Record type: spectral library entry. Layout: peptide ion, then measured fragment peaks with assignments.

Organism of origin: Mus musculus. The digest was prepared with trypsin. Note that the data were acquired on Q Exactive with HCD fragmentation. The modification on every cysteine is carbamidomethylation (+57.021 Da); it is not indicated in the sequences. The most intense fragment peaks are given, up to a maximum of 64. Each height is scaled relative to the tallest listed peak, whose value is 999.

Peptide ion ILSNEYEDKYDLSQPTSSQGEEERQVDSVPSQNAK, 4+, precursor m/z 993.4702
199.180|283 [a2];
216.097|46 [int SQ];
227.175|178 [b2];
315.166|49 [y3-17];
332.193|43 [y3];
427.192|37 [int PSQN];
444.209|62 [int LSNE];
519.182|47;
557.296|51 [b5];
644.336|427 [y6];
685.810|61 [b11(2+)];
729.351|54;
752.689|37;
758.359|248 [y21(3+)];
776.867|42 [b13-18(2+)];
793.896|34 [y14(2+)];
794.384|44;
795.044|48;
795.382|102;
809.346|45;
830.438|133 [y8];
886.927|81 [y16(2+)];
887.427|110 [y16(2+)+i];
928.412|39;
945.460|45 [y9];
950.961|34 [y17(2+)];
951.449|43;
964.427|36 [b8];
1028.980|35 [y19-18(2+)];
1037.987|165 [y19(2+)];
1042.489|35;
1084.847|42;
1088.507|124 [y20(2+)];
1093.514|47;
1128.035|120 [y21-18(2+)];
1137.037|999 [y21(2+)];
1139.519|106;
1142.486|41;
1144.458|51;
1182.544|59;
1193.060|38 [b21(2+)];
1220.227|72;
1220.892|49;
1237.571|41 [b10-18];
1243.226|61;
1248.905|107 [y33(3+)];
1249.234|277 [y33(3+)+i];
1257.540|46 [b22(2+)];
1301.132|39 [y24(2+)];
1328.597|36;
1344.564|36;
1370.615|111 [b11];
1440.669|45;
1443.635|66;
1472.618|52;
1483.709|66 [b12];
1484.694|61;
1570.747|56 [b13];
1571.721|42;
1572.697|47;
1627.253|34;
1629.754|122;
1630.726|116;
1698.791|82 [b14]
Confidence in the match: 99%

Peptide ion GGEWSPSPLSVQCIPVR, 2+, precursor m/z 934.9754
130.065|59;
138.055|191;
146.487|31;
150.305|68;
150.336|32;
150.416|44;
157.096|52 [int SP-28];
159.092|446 [immonium W];
168.066|58;
175.119|89 [y1];
177.832|34;
183.149|42;
185.092|37 [int SP];
186.089|60;
187.071|41 [int GE];
194.896|31;
202.083|40;
204.087|146;
242.151|51;
244.093|90 [b3];
267.257|31;
274.119|45 [int WS];
277.810|38;
298.176|33 [int SPL];
316.130|60 [int EW];
331.125|83;
353.227|31;
363.111|50;
371.058|33;
371.240|435 [y3];
395.229|64 [int PSPL];
402.174|45;
412.160|36 [b4-18];
430.174|41 [b4];
458.209|42;
472.187|57;
482.270|50;
489.207|58 [a5];
492.768|56;
493.115|32;
493.721|43;
499.199|70 [b5-18];
517.205|215 [b5];
584.834|113 [y10(2+)];
644.362|61 [y5];
689.503|40;
711.616|47;
772.418|264 [y6];
871.485|83 [y7];
958.514|212 [y8];
974.474|55;
1071.612|37 [y9];
1110.134|45;
1168.656|391 [y10];
1252.607|51;
1255.689|150 [y11];
1330.661|72;
1335.708|47 [y12-17];
1352.741|999 [y12];
1439.765|240 [y13];
1443.744|59
Confidence in the match: 99%